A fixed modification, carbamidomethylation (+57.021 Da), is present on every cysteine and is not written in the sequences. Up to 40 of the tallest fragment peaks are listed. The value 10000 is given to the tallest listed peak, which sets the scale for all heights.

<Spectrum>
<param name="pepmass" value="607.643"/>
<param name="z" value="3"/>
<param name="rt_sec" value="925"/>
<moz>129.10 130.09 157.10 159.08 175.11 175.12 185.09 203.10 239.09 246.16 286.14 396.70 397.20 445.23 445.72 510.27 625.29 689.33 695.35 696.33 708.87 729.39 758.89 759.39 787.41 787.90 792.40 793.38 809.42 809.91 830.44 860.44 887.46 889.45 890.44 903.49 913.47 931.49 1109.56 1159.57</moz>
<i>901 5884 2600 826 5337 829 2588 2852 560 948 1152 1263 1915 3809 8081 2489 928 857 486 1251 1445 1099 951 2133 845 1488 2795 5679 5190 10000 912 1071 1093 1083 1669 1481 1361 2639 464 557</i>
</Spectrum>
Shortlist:
1. TTTTTRPATPPAN[+0.9840]TYAR: 0.99
PTMs: deamidation on N13
Intensity explained: 62%
Bond coverage: 12 of 16
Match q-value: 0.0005
Measured neutral mass: 1819.907 Da
Order taken from the database: T5-R6, P7-A8, T14-Y15
Fragment ions: 175.11 a(2); 175.12 y(1); 185.09 b(2)-H2O; 203.10 b(2); 246.16 y(2); 286.14 b(3)-H2O; 397.20 y(7)²⁺; 445.72 y(8)²⁺; 510.27 y(4); 625.29 y(5); 696.33 y(6); 708.87 y(13)²⁺; 793.38 y(7); 809.91 y(15)²⁺; 830.44 b(8); 860.44 y(16)²⁺; 890.44 y(8); 903.49 a(9); 913.47 b(9)-H2O; 931.49 b(9); 1159.57 y(11)

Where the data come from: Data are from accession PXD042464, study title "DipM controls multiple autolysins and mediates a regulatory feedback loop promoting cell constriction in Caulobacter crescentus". The specimen is from Caulobacter vibrioides. Sample details: strain: NA1000 derivative; material: cells; extract: anti-FLAG co-immunoprecipitation after formaldehyde crosslinking. The proteins underwent trypsin digestion. MS2 spectra: HCD, acquired on Q Exactive Plus.